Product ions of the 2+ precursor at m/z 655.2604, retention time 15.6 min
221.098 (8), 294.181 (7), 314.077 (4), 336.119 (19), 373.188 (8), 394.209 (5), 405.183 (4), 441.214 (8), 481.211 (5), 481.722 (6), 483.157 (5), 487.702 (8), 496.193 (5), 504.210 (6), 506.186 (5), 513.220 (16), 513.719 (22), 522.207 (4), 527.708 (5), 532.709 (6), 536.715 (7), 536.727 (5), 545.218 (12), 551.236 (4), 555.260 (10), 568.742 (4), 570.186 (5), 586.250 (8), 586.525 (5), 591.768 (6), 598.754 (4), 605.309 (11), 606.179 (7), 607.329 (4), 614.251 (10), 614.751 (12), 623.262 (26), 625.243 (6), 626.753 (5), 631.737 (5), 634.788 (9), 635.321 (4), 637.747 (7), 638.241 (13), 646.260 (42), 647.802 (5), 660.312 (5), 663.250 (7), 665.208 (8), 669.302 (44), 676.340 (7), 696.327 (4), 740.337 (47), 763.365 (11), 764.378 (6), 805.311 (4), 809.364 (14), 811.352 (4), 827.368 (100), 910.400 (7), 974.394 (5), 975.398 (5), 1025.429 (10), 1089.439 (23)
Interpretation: GYDM[+15.9949]SANNM[+15.9949]FK [very strong, 99%]
Formula: C54H80N14O20S2
Precursor mass error: -4.0 ppm
Matched intensity: 62%
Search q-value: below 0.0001
Measured neutral mass: 1308.506 Da
Peak assignments:
221.098 8 unassigned
294.181 7 y2
314.077 4 unassigned
336.119 19 b3
373.188 8 unassigned
394.209 5 unassigned
405.183 4 y7-H2O^2+
441.214 8 y3
481.211 5 unassigned
481.722 6 unassigned
483.157 5 b4
487.702 8 y8^2+
496.193 5 unassigned
504.210 6 unassigned
506.186 5 b5-CH4SO
513.220 16 y9-CH4SO^2+
513.719 22 unassigned
522.207 4 unassigned
527.708 5 unassigned
532.709 6 unassigned
536.715 7 y9-NH3^2+
536.727 5 unassigned
545.218 12 y9^2+
551.236 4 unassigned
555.260 10 y4
568.742 4 unassigned
570.186 5 b5
586.250 8 unassigned
586.525 5 unassigned
591.768 6 unassigned
598.754 4 unassigned
605.309 11 unassigned
606.179 7 unassigned
607.329 4 unassigned
614.251 10 unassigned
614.751 12 unassigned
623.262 26 prec-CH4SO^2+
625.243 6 unassigned
626.753 5 y10^2+
631.737 5 unassigned
634.788 9 unassigned
635.321 4 unassigned
637.747 7 unassigned
638.241 13 unassigned
646.260 42 prec-H2O^2+
647.802 5 unassigned
660.312 5 unassigned
663.250 7 unassigned
665.208 8 unassigned
669.302 44 y5
676.340 7 y6-CH4SO
696.327 4 unassigned
740.337 47 y6
763.365 11 unassigned
764.378 6 unassigned
805.311 4 b8-CH4SO
809.364 14 y7-H2O
811.352 4 unassigned
827.368 100 y7
910.400 7 unassigned
974.394 5 y8
975.398 5 y8 13C
1025.429 10 y9-CH4SO
1089.439 23 y9

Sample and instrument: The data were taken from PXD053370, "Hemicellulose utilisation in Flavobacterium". Species sampled: Flavobacterium sp. F52. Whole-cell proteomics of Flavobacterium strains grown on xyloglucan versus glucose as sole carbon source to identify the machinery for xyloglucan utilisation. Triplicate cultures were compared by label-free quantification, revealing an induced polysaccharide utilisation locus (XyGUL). Conditions of this sample: material: whole cells; medium: minimal A medium with glucose. The proteins were cleaved with trypsin. Note that the instrument was Orbitrap Fusion.